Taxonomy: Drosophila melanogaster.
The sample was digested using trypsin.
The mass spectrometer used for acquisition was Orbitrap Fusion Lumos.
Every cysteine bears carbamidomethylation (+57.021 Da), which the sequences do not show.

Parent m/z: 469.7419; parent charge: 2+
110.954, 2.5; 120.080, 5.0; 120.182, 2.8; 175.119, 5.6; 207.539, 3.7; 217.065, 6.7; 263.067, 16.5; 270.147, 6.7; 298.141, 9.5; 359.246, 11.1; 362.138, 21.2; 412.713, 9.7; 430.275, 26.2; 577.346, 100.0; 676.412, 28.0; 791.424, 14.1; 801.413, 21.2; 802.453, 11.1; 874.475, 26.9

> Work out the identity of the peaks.
mz,ion
120.080,immonium F
175.119,y1
263.067,b2
298.141,b3-CH4SO
362.138,b3
430.275,y4
577.346,y5
676.412,y6

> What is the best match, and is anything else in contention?
M[+15.9949]DVFALAR
Posterior probability: 99%

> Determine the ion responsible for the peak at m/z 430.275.
Identity of m/z 430.275: y4 - the last 4 residues (ALAR), charge 1+.

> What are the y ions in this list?
y1, y4, y5 and y6.